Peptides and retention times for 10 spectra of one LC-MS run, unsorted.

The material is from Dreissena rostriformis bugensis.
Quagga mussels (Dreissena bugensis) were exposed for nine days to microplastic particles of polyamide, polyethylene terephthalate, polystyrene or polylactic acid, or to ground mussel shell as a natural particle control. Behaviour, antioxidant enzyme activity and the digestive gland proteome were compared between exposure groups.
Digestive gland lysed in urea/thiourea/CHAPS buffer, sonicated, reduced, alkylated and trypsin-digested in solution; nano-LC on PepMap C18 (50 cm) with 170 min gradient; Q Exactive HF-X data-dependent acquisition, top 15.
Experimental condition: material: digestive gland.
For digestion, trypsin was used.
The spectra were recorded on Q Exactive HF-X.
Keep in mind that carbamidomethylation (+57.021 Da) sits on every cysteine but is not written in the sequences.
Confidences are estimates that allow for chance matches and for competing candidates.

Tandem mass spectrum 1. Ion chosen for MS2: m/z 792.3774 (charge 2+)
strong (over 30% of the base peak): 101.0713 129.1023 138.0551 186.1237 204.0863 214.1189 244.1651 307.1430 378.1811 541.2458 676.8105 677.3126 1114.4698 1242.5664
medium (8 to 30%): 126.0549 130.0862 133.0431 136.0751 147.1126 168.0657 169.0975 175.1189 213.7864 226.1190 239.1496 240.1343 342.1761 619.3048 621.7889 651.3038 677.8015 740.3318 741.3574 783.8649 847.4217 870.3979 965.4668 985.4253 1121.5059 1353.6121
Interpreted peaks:
101.0713	imm. Q
129.1023	y1-H2O
130.0862	y1-NH3
133.0431	imm. C(cam)
136.0751	imm. Y
147.1126	y1
186.1237	a2
214.1189	b2
307.1430	y2
342.1761	b3
378.1811	y3
541.2458	y4
621.7889	y10++
676.8105	y11-H2O++
677.3126	y11-NH3++
741.3574	y6
783.8649	prec-NH3++
870.3979	y7
985.4253	y8
1114.4698	y9
1242.5664	y10
1353.6121	y11-NH3
Proposed peptide: NVQKEDESLYACK, high, 90%
Recorded at 42.0 min

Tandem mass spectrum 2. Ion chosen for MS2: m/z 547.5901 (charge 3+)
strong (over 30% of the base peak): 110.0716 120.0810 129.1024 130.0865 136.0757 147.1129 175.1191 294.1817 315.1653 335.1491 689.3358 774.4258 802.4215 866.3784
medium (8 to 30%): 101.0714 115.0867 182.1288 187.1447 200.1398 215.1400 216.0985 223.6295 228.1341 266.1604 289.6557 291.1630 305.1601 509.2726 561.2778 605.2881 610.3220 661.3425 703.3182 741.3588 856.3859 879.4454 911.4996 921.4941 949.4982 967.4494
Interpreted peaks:
101.0714	imm. Q
110.0716	imm. H
120.0810	imm. F
129.1024	y1-H2O
130.0865	y1-NH3
136.0757	imm. Y
147.1129	y1
266.1604	b2
294.1817	y2
509.2726	y4
610.3220	y5
741.3588	y6
856.3859	y7
Proposed peptide: HKPMYQDMTNTFK, very high, 99%
Recorded at 56.1 min

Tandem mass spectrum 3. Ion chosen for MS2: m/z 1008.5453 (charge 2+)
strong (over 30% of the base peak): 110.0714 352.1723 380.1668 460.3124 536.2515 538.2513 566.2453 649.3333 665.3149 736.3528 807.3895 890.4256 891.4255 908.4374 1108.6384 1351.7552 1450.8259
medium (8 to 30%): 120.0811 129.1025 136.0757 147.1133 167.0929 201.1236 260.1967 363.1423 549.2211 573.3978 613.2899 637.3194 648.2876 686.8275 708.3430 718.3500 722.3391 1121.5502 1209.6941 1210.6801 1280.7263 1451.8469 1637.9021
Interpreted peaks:
110.0714	imm. H
120.0811	imm. F
129.1025	y1-H2O
136.0757	imm. Y
147.1133	y1
201.1236	int. IS
260.1967	y2
352.1723	a4
363.1423	b4-NH3
380.1668	b4
460.3124	y4
536.2515	int. PGYFA
538.2513	a5
549.2211	b5-NH3
566.2453	b5
573.3978	y5
613.2899	b12++
637.3194	a6
648.2876	b6-NH3
649.3333	int. PGYFAI
665.3149	b6
686.8275	b13++
718.3500	b7-H2O
722.3391	b14++
736.3528	b7
807.3895	b8
890.4256	b9-H2O
908.4374	b9
1108.6384	y10
1209.6941	y11
1280.7263	y12
1351.7552	y13
1450.8259	y14
Proposed peptide: NAGHWVAATPGYFAISLIK, high, 90%
Recorded at 127.2 min

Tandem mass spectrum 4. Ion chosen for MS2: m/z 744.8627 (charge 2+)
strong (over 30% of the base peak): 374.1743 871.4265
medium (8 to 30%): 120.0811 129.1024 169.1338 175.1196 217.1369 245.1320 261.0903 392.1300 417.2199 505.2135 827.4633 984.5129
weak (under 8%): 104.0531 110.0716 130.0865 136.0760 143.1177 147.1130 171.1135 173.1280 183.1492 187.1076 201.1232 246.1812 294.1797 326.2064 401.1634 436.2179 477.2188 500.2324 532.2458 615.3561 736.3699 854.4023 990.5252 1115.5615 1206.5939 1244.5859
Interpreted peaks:
104.0531	imm. M
175.1196	y1
217.1369	a2
245.1320	b2
261.0903	int. ME
374.1743	b3
392.1300	int. MEM
417.2199	y3
436.2179	y7++
477.2188	a4
505.2135	b4
532.2458	y4
854.4023	y7-NH3
871.4265	y7
984.5129	y8
1115.5615	y9
1244.5859	y10
Proposed peptide: LMEMIPLEDQNR, very high, 99%
Recorded at 101.9 min

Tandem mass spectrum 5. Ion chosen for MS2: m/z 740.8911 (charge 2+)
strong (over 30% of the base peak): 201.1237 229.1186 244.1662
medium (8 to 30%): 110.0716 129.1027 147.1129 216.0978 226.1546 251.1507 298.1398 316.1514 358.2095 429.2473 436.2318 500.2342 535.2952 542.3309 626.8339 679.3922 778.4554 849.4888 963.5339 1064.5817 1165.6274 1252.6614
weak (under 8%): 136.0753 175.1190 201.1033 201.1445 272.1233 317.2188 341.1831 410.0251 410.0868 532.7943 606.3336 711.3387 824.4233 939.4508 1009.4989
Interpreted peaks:
110.0716	imm. H
129.1027	y1-H2O
147.1129	y1
201.1237	a2
216.0978	int. TN
226.1546	y2-H2O
229.1186	b2
244.1662	y2
251.1507	int. HI
298.1398	b3-H2O
316.1514	b3
341.1831	y3-NH3
358.2095	y3
429.2473	y4
436.2318	int. HIAN
500.2342	b5-H2O
532.7943	y10++
542.3309	y5
626.8339	y12++
679.3922	y6
778.4554	y7
849.4888	y8
939.4508	b9
963.5339	y9
1064.5817	y10
1165.6274	y11
1252.6614	y12
Proposed peptide: DISTTNAVHIANPK, very high, 99%
Recorded at 59.6 min

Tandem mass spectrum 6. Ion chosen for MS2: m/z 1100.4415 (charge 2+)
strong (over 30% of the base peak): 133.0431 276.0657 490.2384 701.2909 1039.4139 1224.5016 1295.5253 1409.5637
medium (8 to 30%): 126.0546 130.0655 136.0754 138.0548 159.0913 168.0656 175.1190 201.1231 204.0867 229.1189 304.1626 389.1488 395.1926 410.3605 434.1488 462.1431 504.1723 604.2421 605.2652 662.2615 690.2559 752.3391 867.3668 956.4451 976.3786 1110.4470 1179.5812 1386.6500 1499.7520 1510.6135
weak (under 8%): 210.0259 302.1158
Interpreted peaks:
133.0431	imm. C(cam)
159.0913	imm. W
175.1190	y1
201.1231	a2
229.1189	b2
276.0657	int. CD
302.1158	int. DW
304.1626	y2
389.1488	b3
462.1431	int. CDW
490.2384	y3
504.1723	b4
604.2421	y10-NH3++
605.2652	y4
662.2615	a5
690.2559	b5
752.3391	y5
867.3668	y6
976.3786	b8
1039.4139	y8
1110.4470	y9
1224.5016	y10
1295.5253	y11
1409.5637	y12
1510.6135	y13
Proposed peptide: DLCDWTNANAGDDFDWER, very high, 99%
Recorded at 136.6 min

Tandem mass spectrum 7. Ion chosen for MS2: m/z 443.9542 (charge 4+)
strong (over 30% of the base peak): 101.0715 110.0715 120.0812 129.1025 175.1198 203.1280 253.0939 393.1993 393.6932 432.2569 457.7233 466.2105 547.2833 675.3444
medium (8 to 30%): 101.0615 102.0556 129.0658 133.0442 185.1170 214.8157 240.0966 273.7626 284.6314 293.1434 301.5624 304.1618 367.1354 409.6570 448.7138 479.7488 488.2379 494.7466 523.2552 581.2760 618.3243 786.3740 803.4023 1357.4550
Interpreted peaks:
101.0715	imm. Q
102.0556	imm. E
110.0715	imm. H
120.0812	imm. F
129.0658	int. GA
175.1198	y1
253.0939	int. DH
304.1618	y2
367.1354	int. DHN
393.1993	y7-H2O++
393.6932	y7-NH3++
432.2569	y3
457.7233	y8-NH3++
466.2105	b4
494.7466	y9++
523.2552	y10++
547.2833	y4
618.3243	y5
675.3444	y6
786.3740	y7-NH3
803.4023	y7
Proposed peptide: VDHNFDGGQQGADKER, very high, 99%
Recorded at 26.4 min

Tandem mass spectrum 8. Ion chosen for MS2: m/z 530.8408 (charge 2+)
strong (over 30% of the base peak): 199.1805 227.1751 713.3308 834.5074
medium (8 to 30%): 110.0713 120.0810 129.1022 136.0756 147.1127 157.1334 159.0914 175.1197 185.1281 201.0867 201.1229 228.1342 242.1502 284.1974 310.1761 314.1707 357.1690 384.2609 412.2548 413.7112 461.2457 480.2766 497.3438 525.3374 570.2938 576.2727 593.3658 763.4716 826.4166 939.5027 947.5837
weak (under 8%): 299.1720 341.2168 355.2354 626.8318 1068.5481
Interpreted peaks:
129.1022	y1-H2O
136.0756	imm. Y
147.1127	y1
157.1334	int. LA-CO
185.1281	int. LA
199.1805	a2
227.1751	b2
242.1502	int. LAG
284.1974	int. GIL
310.1761	y2
341.2168	int. GILG
355.2354	b4
480.2766	y4
593.3658	y5
763.4716	y7
834.5074	y8
947.5837	y9
Proposed peptide: ILAGILGLYK, very high, 99%
Recorded at 120.4 min

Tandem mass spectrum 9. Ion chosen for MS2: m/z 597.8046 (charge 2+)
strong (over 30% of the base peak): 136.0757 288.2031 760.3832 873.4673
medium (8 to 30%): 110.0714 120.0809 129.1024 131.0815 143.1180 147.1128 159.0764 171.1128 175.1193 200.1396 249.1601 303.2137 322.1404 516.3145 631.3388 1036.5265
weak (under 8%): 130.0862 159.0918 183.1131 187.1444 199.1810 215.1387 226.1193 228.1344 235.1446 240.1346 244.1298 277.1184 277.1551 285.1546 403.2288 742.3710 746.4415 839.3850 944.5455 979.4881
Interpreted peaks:
131.0815	a2
136.0757	imm. Y
159.0764	b2
175.1193	y1
249.1601	int. YI-CO
277.1551	int. YI
288.2031	y2
322.1404	b3
403.2288	y3
516.3145	y4
631.3388	y5
742.3710	y6-H2O
760.3832	y6
873.4673	y7
1036.5265	y8
Proposed peptide: SAYIEDIDIR, very high, 99%
Recorded at 88.6 min

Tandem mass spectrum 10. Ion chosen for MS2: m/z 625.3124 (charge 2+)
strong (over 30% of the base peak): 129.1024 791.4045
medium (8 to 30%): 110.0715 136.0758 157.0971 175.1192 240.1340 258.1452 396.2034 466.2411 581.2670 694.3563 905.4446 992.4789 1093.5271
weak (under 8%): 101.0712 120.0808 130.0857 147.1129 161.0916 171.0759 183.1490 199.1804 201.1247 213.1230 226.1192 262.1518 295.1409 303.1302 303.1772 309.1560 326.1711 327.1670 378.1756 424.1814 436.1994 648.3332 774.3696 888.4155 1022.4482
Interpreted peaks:
101.0712	imm. Q
129.1024	a2
136.0758	imm. Y
157.0971	b2
175.1192	y1
201.1247	int. VT
240.1340	b3-H2O
258.1452	b3
303.1302	int. TSN
303.1772	y2
326.1711	int. PID
327.1670	b4-H2O
396.2034	y6++
466.2411	y3
581.2670	y4
694.3563	y5
791.4045	y6
888.4155	y7-NH3
905.4446	y7
992.4789	y8
1093.5271	y9
Proposed peptide: GVTSNPIDYQR, very high, 99%
Recorded at 60.2 min